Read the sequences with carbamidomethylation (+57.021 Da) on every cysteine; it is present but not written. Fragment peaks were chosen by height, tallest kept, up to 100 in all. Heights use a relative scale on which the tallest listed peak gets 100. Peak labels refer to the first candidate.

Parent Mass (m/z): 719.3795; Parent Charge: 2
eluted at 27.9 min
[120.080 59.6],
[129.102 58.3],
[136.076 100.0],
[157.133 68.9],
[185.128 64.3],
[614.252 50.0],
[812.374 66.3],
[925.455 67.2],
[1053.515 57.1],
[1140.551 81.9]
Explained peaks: 812.374: y7, 925.455: y8, 1053.515: y9, 1140.551: y10, 185.128: b2, 157.133: a2, 136.076: imm(Y)
Top hit: ALISQICSLYGGR
How sure: strong
Also possible: -
Modifications: only the fixed ones
Formula: C62H104N18O19S
Calculated monoisotopic mass: 1436.7446 Da
Mass error: -0.1 ppm
Share of listed intensity explained: 75%
Backbone bonds with an ion: 5 of 12
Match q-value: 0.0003
Precursor neutral mass: 1436.744 Da

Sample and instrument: Experimental condition: material: biological traces on historical clothing; extract: SDS-PAGE single band, trypsin digest. The proteins were cleaved with trypsin. Acquisition was done on Orbitrap Astral.